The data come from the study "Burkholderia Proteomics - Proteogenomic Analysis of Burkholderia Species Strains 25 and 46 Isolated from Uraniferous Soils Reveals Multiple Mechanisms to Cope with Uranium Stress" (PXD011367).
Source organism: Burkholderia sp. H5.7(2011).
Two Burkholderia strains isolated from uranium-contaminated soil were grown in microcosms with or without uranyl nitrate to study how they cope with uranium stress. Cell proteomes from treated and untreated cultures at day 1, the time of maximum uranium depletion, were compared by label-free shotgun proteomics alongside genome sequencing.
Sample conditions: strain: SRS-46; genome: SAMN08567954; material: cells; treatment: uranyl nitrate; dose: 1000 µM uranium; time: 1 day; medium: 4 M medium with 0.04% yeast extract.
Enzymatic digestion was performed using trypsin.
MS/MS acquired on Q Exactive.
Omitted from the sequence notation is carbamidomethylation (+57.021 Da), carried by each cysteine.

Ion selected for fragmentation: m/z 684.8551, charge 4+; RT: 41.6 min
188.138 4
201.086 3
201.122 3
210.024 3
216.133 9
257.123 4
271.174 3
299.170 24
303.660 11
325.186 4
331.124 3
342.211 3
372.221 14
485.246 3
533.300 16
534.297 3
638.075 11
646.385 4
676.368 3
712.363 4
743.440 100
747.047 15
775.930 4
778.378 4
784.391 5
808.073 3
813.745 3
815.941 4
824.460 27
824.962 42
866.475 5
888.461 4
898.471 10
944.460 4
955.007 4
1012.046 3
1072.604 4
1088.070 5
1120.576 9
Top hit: LGQAESENLM[Oxidation]PHDLINSKPISSAIR (probable)
Precursor neutral mass: 2735.391 Da
Labelled peaks: 188.138: internal SK-CO; 201.086: internal AE; 201.122: internal IS; 216.133: internal SK; 257.123: internal GQA; 271.174: a3; 299.170: b3; 331.124: internal SEN; 342.211: y3-NH3; 372.221: y7^2+; 533.300: y5; 646.385: y6; 743.440: y7; 775.930: y14^2+; 815.941: y15-NH3^2+; 824.460: y15^2+; 824.962: y15^2+ isotope; 1072.604: y10